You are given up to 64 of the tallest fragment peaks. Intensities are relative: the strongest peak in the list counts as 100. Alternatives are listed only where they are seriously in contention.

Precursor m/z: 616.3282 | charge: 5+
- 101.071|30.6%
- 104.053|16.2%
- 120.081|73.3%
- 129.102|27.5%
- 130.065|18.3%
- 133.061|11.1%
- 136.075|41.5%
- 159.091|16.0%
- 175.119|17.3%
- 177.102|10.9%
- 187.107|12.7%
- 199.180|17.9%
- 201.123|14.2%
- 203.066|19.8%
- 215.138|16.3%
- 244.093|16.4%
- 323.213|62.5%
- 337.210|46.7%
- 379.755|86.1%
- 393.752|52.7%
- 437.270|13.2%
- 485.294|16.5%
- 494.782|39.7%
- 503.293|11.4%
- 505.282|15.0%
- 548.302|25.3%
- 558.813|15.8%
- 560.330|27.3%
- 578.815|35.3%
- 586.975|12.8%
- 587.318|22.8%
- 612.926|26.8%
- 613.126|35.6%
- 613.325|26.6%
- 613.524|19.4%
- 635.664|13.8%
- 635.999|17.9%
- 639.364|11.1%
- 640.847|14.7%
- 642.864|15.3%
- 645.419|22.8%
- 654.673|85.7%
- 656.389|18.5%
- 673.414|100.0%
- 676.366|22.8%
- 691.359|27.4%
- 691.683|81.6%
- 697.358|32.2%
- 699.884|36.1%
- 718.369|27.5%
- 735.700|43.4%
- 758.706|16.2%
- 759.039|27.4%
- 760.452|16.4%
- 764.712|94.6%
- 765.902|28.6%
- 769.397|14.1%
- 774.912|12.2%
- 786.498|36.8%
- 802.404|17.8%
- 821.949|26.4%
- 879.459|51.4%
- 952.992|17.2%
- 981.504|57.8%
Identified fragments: 175.119 (y1 +R) | 485.294 (y4 +PGR) | 505.282 (y8^2) | 578.815 (y9^2 +F) | 642.864 (y10^2 +K) | 699.884 (y11^2 +N) | 821.949 (y13^2 +LM) | 548.302 (y13^3) | 879.459 (y14^2 +D) | 952.992 (y15^2 +F) | 635.664 (y15^3) | 981.504 (y16^2 +G) | 654.673 (y16^3) | 697.358 (y17^3 +Q) | 735.700 (y18^3 +D) | 764.712 (y19^3 +S) | 802.404 (y20^3 +L) | 560.330 (b5) | 673.414 (b6 +L) | 337.210 (b6^2) | 786.498 (b7 +L) | 393.752 (b7^2) | 437.270 (b8^2 +S) | 494.782 (b9^2 +D) | 558.813 (b10^2 +Q) | 587.318 (b11^2 +G) | 718.369 (b13^2 +FD) | 774.912 (b14^2 +L) | 656.389 (b6-NH3) | 765.902 (b14-H2O^2) | 645.419 (a6) | 612.926 (prec-NH3^5) | 201.123 (int. LS) | 203.066 (int. SD) | 215.138 (int. LT) | 244.093 (int. DQ) | 101.071 (imm(Q)) | 104.053 (imm(M)) | 120.081 (imm(F)) | 136.075 (imm(Y)) | 613.126 (prec-NH3^5 isotope) | 613.325 (prec-NH3^5 2nd isotope) | 613.524 (prec-NH3^5 3rd isotope) | 635.999 (y15^3 isotope)
Candidates, best first:
1. KRFGALLSDQGFDLMNKFLTYFPGRR - 99%
Mods: none
Monoisotopic mass: 3076.6069 Da
Matched intensity: 73%
Observed mass: 3076.605 Da

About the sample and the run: Material from Homo sapiens was analysed. The enzyme used for digestion was trypsin. Fragmentation: HCD.